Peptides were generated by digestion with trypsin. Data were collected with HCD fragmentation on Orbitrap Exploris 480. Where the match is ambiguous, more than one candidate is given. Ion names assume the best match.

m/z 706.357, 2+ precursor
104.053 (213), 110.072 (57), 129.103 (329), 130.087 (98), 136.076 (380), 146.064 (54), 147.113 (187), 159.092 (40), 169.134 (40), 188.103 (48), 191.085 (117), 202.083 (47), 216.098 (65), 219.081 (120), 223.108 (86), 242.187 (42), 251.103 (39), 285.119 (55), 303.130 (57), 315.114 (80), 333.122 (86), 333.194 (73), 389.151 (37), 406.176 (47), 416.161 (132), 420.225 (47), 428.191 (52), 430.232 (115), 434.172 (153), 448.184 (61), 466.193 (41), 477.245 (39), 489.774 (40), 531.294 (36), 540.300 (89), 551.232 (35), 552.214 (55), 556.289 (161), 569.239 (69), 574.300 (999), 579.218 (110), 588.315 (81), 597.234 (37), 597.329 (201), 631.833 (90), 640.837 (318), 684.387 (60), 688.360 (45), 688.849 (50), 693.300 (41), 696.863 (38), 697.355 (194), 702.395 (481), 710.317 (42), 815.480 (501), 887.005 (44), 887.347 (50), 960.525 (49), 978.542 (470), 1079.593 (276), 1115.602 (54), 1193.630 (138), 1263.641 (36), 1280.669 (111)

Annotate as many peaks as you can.
* 147.11 = y1
* 333.19 = y2
* 420.23 = y3
* 477.25 = y4
* 574.30 = y5
* 702.40 = y6
* 815.48 = y7
* 978.54 = y8
* 489.77 = y8++
* 1079.59 = y9
* 540.30 = y9++
* 1193.63 = y10
* 1280.67 = y11
* 640.84 = y11++
* 219.08 = b2
* 333.12 = b3
* 434.17 = b4
* 597.23 = b5
* 710.32 = b6
* 129.10 = y1-H2O
* 130.09 = y1-NH3
* 556.29 = y5-H2O
* 684.39 = y6-H2O
* 960.53 = y8-H2O
* 531.29 = y9-H2O++
* 588.32 = y10-H2O++
* 1263.64 = y11-NH3
* 631.83 = y11-H2O++
* 315.11 = b3-H2O
* 416.16 = b4-H2O
* 579.22 = b5-H2O
* 693.30 = b6-NH3
* 191.09 = a2
* 406.18 = a4
* 569.24 = a5
* 697.36 = precursor-H2O++
* 188.10 = internal NT-CO
* 202.08 = internal SN
* 216.10 = internal NT
* 242.19 = internal IK
* 285.12 = internal SNT-H2O
* 303.13 = internal SNT
* 428.19 = internal PGSW
* 466.19 = internal SNTY
* 104.05 = imm. M
* 136.08 = imm. Y
* 159.09 = imm. W

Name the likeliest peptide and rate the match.
MSNTYIKPGSWK (very strong, 99%)

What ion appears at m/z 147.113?
m/z 147.113, ion y1, the last residue (K), charge 1+.